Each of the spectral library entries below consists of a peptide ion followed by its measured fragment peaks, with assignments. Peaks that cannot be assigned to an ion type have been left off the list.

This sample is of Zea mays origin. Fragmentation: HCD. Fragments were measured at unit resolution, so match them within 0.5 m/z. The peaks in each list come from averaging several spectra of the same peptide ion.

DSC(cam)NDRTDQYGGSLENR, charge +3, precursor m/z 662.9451
135.96 | 41 <Y immonium>
175.09 | 24 <y1 or a2>
203.12 | 8 <b2>
272.12 | 7 <y2-NH3>
289.16 | 18 <y2>
345.17 | 8 <b3-H2O>
418.31 | 15 <y3>
503.37 | 5 <y9-H2O²⁺>
531.33 | 13 <y4>
618.39 | 13 <y5>
675.45 | 35 <y6>
676.47 | 9 <y6 13C>
698.51 | 12 <y12²⁺>
714.49 | 5 <y7-H2O>
730.38 | 7 <b6-H2O>
732.48 | 100 <y7>
733.48 | 27 <y7 13C>
756.05 | 10 <y13²⁺>
812.78 | 21 <y14²⁺>
849.39 | 8 <b7>
893.14 | 27 <y15²⁺>
895.49 | 35 <y8>
896.51 | 13 <y8 13C>
927.51 | 6 <y16-H2O²⁺>
964.43 | 25 <b8>
965.40 | 7 <b8 13C>
1006.55 | 8 <y9-NH3>
1023.54 | 7 <y9>
1092.45 | 34 <b9>
1093.53 | 13 <b9 13C>
Conf.: 99%

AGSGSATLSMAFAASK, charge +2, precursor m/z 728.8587
120.12 | 26 <F immonium>
129.07 | 50 <b2 or y1-H2O>
147.08 | 37 <y1>
198.10 | 22 <b3-H2O>
216.05 | 24 <b3>
234.09 | 37 <y2>
255.08 | 23 <b4-H2O>
273.09 | 23 <b4>
305.20 | 31 <y3>
332.17 | 19 <a5>
342.13 | 31 <b5-H2O>
376.13 | 44 <y4>
413.15 | 24 <b6-H2O>
514.16 | 20 <b7-H2O>
523.17 | 42 <y5>
594.22 | 32 <y6>
725.30 | 33 <y7>
812.37 | 100 <y8>
813.43 | 33 <y8 13C>
925.43 | 65 <y9>
926.40 | 27 <y9 13C>
1026.48 | 72 <y10>
1027.47 | 30 <y10 13C>
1097.52 | 41 <y11>
1098.52 | 18 <y11 13C>
1184.47 | 20 <y12>
Conf.: 99%